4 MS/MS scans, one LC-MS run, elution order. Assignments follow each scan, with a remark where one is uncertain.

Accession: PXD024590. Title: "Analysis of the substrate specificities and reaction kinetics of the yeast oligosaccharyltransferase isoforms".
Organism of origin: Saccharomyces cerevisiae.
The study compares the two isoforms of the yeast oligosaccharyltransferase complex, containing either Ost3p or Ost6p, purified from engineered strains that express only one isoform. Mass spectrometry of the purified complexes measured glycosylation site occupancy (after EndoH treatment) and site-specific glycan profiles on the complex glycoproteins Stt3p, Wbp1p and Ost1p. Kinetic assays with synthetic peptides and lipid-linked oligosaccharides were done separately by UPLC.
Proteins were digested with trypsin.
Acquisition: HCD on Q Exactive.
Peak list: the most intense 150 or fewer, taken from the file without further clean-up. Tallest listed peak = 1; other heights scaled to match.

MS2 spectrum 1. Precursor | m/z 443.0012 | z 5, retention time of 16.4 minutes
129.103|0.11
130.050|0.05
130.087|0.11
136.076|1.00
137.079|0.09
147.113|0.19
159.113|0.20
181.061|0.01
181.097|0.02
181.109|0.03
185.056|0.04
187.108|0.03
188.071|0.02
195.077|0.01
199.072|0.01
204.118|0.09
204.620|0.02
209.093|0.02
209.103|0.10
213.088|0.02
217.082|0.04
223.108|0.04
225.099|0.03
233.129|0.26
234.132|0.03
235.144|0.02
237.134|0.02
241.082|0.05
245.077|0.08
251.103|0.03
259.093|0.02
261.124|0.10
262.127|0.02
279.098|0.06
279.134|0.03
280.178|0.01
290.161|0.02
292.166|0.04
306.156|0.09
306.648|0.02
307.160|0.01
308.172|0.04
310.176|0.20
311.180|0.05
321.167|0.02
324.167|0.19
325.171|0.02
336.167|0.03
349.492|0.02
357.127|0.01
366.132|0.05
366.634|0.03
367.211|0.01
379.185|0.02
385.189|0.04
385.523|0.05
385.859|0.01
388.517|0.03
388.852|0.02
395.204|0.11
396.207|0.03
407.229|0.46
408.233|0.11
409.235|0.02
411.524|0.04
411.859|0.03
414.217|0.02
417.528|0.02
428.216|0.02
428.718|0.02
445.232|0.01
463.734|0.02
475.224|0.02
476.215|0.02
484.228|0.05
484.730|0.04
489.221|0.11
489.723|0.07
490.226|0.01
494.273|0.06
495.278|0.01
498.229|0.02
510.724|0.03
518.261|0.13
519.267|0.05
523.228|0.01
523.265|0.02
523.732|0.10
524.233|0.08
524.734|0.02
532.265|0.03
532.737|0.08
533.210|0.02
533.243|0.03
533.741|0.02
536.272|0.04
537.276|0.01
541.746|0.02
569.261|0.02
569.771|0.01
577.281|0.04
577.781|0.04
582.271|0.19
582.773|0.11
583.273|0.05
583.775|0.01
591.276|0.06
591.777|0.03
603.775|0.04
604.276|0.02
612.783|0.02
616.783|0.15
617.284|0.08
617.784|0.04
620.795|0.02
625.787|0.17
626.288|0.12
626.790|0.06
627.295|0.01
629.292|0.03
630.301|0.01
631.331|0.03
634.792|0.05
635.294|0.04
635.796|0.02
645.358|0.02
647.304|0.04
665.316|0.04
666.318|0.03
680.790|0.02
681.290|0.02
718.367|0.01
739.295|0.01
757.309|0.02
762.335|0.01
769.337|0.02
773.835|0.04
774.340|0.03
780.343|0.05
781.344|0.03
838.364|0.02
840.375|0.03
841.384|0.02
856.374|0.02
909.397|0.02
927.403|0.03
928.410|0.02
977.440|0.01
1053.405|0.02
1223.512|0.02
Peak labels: 129.10 y1-H2O; 130.09 y1-NH3; 136.08 imm(Y); 137.08 imm(Y) iso1; 147.11 y1; 159.11 a2; 181.11 internal HA-CO; 187.11 b2; 204.12 y3^2; 204.62 y3^2 iso1; 209.10 internal HA; 217.08 internal DE-CO; 223.11 internal SY-CO; 225.10 internal HS; 233.13 internal PY-CO; 234.13 internal PY-CO iso1; 237.13 internal VH; 241.08 internal EE-H2O; 245.08 internal DE; 251.10 internal SY; 259.09 internal EE; 261.12 internal PY; 262.13 internal PY iso1; 279.10 internal YD; 292.17 y2-H2O; 306.16 b3-H2O; 307.16 b3-H2O iso1; 308.17 internal VHA; 310.18 y2; 311.18 y2 iso1; 324.17 b3; 325.17 b3 iso1; 366.13 internal SYD; 367.21 a4; 395.20 b4; 396.21 b4 iso1; 407.23 y3; 408.23 y3 iso1; 409.24 y3 iso2; 428.22 b8^2; 428.72 b8^2 iso1; 445.23 internal HAVH; 463.73 b9^2; 494.27 b5; 495.28 b5 iso1; 518.26 y4-H2O; 519.27 y4-H2O iso1; 536.27 y4; 537.28 y4 iso1; 582.27 b12-H2O^2; 582.77 b12-H2O^2 iso1; 583.27 b12-H2O^2 iso2; 583.78 b12-H2O^2 iso3; 591.28 b12^2; 591.78 b12^2 iso1; 625.79 b13-H2O^2; 626.29 b13-H2O^2 iso1; 626.79 b13-H2O^2 iso2; 627.30 b13-H2O^2 iso3; 631.33 b6; 634.79 b13^2; 635.29 b13^2 iso1; 635.80 b13^2 iso2; 647.30 y5-H2O; 665.32 y5; 666.32 y5 iso1; 718.37 b7; 762.34 y6-H2O; 773.84 b15^2; 774.34 b15^2 iso1; 780.34 y6; 781.34 y6 iso1; 838.36 b16^2
Proposed sequence: SVHAVHSHAD(-18.01)GTSYDEEPYK, moderate or SVHAVHSHADGT(-18.01)SYDEEPYK, very low

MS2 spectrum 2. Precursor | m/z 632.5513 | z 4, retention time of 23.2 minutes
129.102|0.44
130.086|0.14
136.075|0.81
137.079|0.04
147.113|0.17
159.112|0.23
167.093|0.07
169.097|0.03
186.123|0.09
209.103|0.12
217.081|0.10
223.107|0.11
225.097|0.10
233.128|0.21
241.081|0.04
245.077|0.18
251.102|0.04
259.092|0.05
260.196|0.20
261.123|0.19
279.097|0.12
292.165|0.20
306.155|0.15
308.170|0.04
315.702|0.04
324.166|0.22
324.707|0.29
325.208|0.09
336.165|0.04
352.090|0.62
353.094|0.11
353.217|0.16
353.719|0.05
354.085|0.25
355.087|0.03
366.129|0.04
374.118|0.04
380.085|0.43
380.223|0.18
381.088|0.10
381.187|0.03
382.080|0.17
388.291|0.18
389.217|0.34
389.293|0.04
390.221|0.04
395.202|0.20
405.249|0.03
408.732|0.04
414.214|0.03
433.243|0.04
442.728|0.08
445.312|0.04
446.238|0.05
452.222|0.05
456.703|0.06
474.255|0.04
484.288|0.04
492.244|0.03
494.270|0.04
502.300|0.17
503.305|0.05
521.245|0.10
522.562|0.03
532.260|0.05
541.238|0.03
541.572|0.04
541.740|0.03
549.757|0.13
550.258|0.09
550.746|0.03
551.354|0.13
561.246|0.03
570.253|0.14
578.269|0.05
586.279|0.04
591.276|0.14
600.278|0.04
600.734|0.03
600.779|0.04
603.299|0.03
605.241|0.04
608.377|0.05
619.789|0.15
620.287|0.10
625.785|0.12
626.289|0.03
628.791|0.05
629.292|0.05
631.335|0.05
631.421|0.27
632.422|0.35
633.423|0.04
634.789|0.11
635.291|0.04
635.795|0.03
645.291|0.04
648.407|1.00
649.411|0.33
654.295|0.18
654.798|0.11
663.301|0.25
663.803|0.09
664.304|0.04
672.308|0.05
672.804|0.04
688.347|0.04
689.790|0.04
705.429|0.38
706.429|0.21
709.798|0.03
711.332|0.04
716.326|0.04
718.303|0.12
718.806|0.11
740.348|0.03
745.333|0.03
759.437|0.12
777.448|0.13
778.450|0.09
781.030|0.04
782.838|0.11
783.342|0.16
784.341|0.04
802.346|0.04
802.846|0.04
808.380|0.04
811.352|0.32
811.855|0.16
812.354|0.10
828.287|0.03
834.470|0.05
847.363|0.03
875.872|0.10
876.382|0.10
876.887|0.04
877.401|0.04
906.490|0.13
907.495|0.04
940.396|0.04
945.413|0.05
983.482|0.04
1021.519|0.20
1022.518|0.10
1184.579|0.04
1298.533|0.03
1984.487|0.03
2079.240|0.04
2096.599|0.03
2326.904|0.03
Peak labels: 129.10 y1-H2O; 130.09 y1-NH3; 136.08 imm(Y); 137.08 imm(Y) iso1; 147.11 y1; 159.11 a2; 169.10 b2-H2O; 209.10 internal HA; 217.08 internal DE-CO; 223.11 internal SY-CO; 225.10 internal SH; 233.13 internal PY-CO; 241.08 internal EE-H2O; 245.08 internal DE; 251.10 internal SY; 259.09 internal EE; 260.20 y2; 261.12 internal PY; 279.10 internal YD; 292.17 internal YK; 306.16 b3-H2O; 308.17 internal VHA; 324.17 b3; 324.71 y5^2; 325.21 y5^2 iso1; 366.13 internal SYD; 374.12 internal DEE; 380.22 y6-H2O^2; 381.19 internal VH(+57.02)S; 388.29 y3; 389.22 internal PYK; 389.29 y3 iso1; 390.22 internal PYK iso1; 395.20 b4; 405.25 internal YKI; 452.22 internal AVH(+57.02)S; 492.24 b9^2; 494.27 b5; 502.30 internal PYKI; 503.31 internal PYKI iso1; 541.24 b15^3; 541.57 b15^3 iso1; 549.76 b10^2; 550.26 b10^2 iso1; 551.35 y4; 578.27 b11^2; 619.79 b12-H2O^2; 620.29 b12-H2O^2 iso1; 628.79 b12^2; 629.29 b12^2 iso1; 648.41 y5; 649.41 y5 iso1; 663.30 b13-H2O^2; 663.80 b13-H2O^2 iso1; 664.30 b13-H2O^2 iso2; 672.31 b13^2; 672.80 b13^2 iso1; 688.35 b6; 759.44 y6-H2O; 777.45 y6; 778.45 y6 iso1; 781.03 y20^3; 802.35 b15-H2O^2; 802.85 b15-H2O^2 iso1; 808.38 y14^2; 811.35 b15^2; 811.86 b15^2 iso1; 812.35 b15^2 iso2; 875.87 b16^2; 906.49 y7; 907.50 y7 iso1; 940.40 b17^2; 983.48 b9; 1021.52 y8; 1022.52 y8 iso1; 1184.58 y9
Proposed sequence: SVHAVH(+57.02)SHADGTSYDEEPYKIK, moderate or SVHAVHSH(+57.02)ADGTSYDEEPYKIK, very low

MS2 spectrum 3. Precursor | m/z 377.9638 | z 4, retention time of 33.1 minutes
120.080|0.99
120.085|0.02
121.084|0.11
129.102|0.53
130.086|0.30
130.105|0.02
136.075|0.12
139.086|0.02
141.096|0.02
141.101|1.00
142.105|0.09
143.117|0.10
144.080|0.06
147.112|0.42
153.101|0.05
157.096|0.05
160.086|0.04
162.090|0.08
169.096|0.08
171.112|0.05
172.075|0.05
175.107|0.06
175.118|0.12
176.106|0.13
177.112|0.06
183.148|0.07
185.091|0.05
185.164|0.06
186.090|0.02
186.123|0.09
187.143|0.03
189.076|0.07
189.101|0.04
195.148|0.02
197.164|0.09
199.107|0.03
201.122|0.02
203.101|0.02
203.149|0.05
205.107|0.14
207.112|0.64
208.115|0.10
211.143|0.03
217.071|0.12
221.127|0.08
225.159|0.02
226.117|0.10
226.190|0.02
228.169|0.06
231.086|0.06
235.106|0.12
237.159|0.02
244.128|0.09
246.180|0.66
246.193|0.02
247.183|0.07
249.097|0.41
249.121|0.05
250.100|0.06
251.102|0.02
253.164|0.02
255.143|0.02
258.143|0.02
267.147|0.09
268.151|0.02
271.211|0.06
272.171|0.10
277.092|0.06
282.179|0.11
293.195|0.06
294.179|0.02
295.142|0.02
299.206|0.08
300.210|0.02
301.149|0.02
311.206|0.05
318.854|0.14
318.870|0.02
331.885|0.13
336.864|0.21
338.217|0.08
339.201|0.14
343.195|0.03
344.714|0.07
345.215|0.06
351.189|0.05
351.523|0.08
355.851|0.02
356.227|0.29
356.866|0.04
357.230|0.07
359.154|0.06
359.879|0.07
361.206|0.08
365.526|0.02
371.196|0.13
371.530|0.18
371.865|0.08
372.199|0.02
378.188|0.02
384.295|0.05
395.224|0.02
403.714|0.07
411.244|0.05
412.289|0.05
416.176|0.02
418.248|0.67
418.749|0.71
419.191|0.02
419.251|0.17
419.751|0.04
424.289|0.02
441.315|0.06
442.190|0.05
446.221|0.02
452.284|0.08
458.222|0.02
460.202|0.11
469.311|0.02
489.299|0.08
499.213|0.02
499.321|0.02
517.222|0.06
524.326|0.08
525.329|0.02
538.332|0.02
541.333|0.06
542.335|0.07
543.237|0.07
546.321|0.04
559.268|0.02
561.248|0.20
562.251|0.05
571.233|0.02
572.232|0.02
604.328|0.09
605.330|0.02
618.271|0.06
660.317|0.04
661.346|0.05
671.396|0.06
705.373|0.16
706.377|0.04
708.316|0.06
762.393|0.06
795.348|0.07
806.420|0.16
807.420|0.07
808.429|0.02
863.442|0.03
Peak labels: 120.08 imm(F); 121.08 imm(F) iso1; 129.10 y1-H2O; 130.09 y1-NH3; 130.11 y1-H2O iso1; 141.10 b2-H2O^2; 147.11 y1; 186.12 b1; 228.17 y2-H2O; 246.18 y2; 247.18 y2 iso1; 258.14 internal GLS; 271.21 a2; 282.18 b2-NH3; 299.21 b2; 300.21 b2 iso1; 338.22 b3-H2O; 339.20 b3-NH3; 343.20 y3-H2O; 356.23 b3; 357.23 b3 iso1; 359.15 internal DKD; 361.21 y3; 403.71 y7^2; 441.32 a4; 446.22 internal TTDK; 452.28 b4-NH3; 458.22 internal DKDV; 460.20 internal TDKD; 469.31 b4; 489.30 y4; 538.33 b5-H2O; 604.33 y5; 605.33 y5 iso1; 705.37 y6; 706.38 y6 iso1; 806.42 y7; 807.42 y7 iso1; 808.43 y7 iso2
Proposed sequence: (+57.02)-KIGLSFTTDKDVK, moderate or K(+57.02)IGLSFTTDKDVK, very low

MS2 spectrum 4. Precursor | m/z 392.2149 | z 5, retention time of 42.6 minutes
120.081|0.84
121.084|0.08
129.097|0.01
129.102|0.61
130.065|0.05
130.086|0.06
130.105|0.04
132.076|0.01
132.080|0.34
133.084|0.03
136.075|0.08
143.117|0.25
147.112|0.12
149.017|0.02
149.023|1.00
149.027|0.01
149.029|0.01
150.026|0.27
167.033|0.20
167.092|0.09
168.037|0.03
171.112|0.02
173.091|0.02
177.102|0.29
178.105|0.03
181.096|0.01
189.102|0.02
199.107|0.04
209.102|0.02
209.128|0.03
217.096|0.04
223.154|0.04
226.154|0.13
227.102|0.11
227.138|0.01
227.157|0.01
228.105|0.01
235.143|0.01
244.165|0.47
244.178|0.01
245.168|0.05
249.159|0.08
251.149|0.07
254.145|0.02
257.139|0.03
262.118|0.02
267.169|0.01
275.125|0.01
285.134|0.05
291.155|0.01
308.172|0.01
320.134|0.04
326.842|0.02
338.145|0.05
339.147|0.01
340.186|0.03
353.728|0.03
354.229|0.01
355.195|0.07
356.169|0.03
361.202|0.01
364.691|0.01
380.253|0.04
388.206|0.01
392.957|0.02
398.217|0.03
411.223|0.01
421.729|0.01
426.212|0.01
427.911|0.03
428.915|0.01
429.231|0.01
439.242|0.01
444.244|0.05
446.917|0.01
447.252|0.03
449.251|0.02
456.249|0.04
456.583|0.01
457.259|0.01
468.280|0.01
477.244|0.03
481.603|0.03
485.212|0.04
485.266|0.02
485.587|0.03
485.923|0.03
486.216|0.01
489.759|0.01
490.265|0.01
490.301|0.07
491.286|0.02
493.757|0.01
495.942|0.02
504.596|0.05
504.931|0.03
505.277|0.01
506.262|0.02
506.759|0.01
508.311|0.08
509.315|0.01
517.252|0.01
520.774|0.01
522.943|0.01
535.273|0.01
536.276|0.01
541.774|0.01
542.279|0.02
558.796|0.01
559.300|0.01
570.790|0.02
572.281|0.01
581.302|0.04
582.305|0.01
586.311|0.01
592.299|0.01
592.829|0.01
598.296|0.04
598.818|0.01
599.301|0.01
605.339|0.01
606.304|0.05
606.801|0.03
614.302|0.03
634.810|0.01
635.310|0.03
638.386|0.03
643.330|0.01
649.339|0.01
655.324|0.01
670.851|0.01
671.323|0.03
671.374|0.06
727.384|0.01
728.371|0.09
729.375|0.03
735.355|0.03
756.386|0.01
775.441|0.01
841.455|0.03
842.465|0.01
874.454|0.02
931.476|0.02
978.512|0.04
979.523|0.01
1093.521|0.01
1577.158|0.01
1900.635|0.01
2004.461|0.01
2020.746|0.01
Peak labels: 120.08 imm(F); 121.08 imm(F) iso1; 129.10 y1-H2O; 130.09 y1-NH3; 130.11 y1-H2O iso1; 147.11 y1; 177.10 a1; 178.11 a1 iso1; 226.15 y2-H2O; 227.14 y2-NH3; 227.16 y2-H2O iso1; 244.17 y2; 245.17 y2 iso1; 262.12 b2; 291.16 y5^2; 320.13 internal HAE-H2O; 326.84 y8^3; 338.15 internal HAE; 339.15 internal HAE iso1; 340.19 internal PEI; 355.20 y3-H2O; 356.17 internal FHA; 364.69 y6^2; 388.21 internal IHH; 398.22 internal HIF; 444.24 y4; 468.28 internal IKPE; 477.24 internal PEIH; 485.21 internal FHAE; 485.59 y12^3; 485.92 y12^3 iso1; 489.76 y8^2; 490.27 b8^2; 505.28 b12^3; 517.25 internal EIHH; 535.27 internal HHIF; 558.80 b9^2; 559.30 b9^2 iso1; 581.30 y5; 582.31 y5 iso1; 614.30 internal PEIHH; 727.38 internal PEIHHI; 728.37 y6; 729.38 y6 iso1; 841.46 y7; 842.47 y7 iso1; 978.51 y8; 979.52 y8 iso1
Proposed sequence: (+57.02)-FGIKPEIHHIFHAEPK, moderate